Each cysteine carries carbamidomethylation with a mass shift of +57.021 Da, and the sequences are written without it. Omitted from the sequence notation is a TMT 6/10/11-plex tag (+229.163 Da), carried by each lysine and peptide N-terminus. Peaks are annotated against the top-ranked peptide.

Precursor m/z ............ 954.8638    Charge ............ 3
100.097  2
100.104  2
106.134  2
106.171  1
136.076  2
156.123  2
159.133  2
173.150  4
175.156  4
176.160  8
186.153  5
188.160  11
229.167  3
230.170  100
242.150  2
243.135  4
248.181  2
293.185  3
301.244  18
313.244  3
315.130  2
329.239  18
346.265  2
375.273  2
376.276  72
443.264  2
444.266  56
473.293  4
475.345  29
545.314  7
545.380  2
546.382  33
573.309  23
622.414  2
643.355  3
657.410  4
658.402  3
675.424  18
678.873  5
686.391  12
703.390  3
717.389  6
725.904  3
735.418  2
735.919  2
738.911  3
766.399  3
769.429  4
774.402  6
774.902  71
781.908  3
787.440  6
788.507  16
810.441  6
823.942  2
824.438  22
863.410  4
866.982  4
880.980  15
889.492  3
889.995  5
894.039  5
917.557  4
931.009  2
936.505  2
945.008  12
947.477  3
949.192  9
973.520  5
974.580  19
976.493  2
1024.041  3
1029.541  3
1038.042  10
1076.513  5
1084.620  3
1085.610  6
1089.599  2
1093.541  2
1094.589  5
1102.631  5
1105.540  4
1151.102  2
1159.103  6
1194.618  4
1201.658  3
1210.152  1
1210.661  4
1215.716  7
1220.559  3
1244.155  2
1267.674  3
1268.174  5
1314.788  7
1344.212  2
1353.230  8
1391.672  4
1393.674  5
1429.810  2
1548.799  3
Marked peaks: 376.276 [y(1)], 475.345 [y(2)], 546.382 [y(3)], 675.424 [y(4)], 788.507 [y(5)], 917.557 [y(6)], 974.580 [y(7)], 1102.631 [y(8)], 1215.716 [y(9)], 1314.788 [y(10)], 1429.810 [y(11)], 894.039 [y(12)(2+)], 1210.152 [y(17)(2+)], 1267.674 [y(18)(2+)], 329.239 [b(1)], 444.266 [b(2)], 573.309 [b(3)], 686.391 [b(4)], 787.440 [b(5)], 947.477 [b(6)], 1076.513 [b(7)], 717.389 [b(8)(2+)], 1548.799 [b(9)], 774.902 [b(9)(2+)], 824.438 [b(10)(2+)], 880.980 [b(11)(2+)], 945.008 [b(12)(2+)], 973.520 [b(13)(2+)], 1038.042 [b(14)(2+)], 1094.589 [b(15)(2+)], 1159.103 [b(16)(2+)], 1194.618 [b(17)(2+)], 1244.155 [b(18)(2+)], 657.410 [y(4)-H2O], 658.402 [y(4)-NH3], 1084.620 [y(8)-H2O], 1085.610 [y(8)-NH3], 1201.658 [y(17)-NH3(2+)], 769.429 [b(5)-H2O], 301.244 [a(1)], 545.314 [a(3)], 949.192 [precursor-NH3(3+)], 242.150 [int(LQ)], 243.135 [int(EL)], 315.130 [int(QGE)], 473.293 [int(KD)], 230.170 [tag ion], 1268.174 [y(18)(2+) iso1]
Matches:
  VDELTCEKDVLQGELEAVK [0.99]
Modifications: only the fixed ones | Calculated monoisotopic mass: 2861.5665 Da | Intensity explained: 80% | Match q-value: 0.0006 | Protein match: C-Jun-amino-terminal kinase-interacting protein 4 (Spag9, Q58A65) | Species: Mus musculus | Residues whose order the peaks leave open: none

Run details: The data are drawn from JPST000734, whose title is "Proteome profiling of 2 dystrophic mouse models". The sample comes from Mus musculus. The sample: strain: C57BL/6 background; material: tibialis anterior muscle; health: mixed: healthy and Duchenne muscular dystrophy models; multiplexed genotypes: wild type, mdx, mdx52 (3 mice each); fraction: IEF fraction 23. Digestion protease: trypsin. Instrument: Q Exactive (fragmentation by HCD).